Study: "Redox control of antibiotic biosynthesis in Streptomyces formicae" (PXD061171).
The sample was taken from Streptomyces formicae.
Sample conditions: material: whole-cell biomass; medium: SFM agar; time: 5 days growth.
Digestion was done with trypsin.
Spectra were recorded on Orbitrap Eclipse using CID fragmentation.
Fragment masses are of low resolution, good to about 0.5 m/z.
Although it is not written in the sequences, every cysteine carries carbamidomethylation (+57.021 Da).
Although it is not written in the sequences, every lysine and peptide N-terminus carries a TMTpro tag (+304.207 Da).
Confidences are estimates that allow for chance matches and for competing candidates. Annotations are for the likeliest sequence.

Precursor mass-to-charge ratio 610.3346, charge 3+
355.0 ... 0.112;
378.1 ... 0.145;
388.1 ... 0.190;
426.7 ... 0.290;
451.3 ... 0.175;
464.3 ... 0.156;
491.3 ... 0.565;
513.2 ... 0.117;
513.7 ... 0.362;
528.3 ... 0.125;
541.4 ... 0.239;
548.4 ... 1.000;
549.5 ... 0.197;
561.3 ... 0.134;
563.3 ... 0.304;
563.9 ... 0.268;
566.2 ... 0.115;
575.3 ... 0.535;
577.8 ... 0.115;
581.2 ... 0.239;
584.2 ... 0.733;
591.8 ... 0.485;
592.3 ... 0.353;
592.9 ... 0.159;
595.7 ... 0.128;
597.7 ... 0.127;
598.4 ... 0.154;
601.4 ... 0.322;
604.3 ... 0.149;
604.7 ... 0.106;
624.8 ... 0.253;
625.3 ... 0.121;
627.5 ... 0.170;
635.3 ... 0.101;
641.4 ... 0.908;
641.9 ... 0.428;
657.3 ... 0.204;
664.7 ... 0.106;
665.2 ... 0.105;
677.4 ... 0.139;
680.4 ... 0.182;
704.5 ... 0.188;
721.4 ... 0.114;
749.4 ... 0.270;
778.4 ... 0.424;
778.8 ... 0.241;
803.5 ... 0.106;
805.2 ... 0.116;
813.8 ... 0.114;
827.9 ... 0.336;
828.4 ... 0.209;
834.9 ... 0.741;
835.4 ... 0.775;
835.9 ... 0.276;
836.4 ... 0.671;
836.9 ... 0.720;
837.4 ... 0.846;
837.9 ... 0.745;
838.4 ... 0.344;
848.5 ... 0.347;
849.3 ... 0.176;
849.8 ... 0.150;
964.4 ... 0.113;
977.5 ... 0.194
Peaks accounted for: y(4) = 388.1 | y(7) = 749.4 | y(8) = 848.5 | y(9) = 977.5 | y(11)²⁺ = 624.8 | b(2) = 581.2 | b(4)²⁺ = 426.7 | b(5)²⁺ = 491.3 | b(7)²⁺ = 591.8 | b(8)²⁺ = 665.2 | b(9)²⁺ = 721.4 | b(11)²⁺ = 778.4 | b(12)²⁺ = 827.9 | b(5)-NH3 = 964.4
Sequence: FERDEVTFLGGVR
Certainty: firm
Also possible: none in contention
Molecular formula: C76[13C]7H130N20[15N]2O24 | Theoretical neutral mass: 1827.9804 Da | Mass error: +0.9 ppm | Matched intensity: 21% | Backbone bonds with an ion: 9 of 12 | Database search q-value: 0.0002 | Protein: Chorismate synthase (aroC, A0A291Q388) | Position in protein: 57-69 | Residues whose order the peaks leave open: F1-E2, R3-D4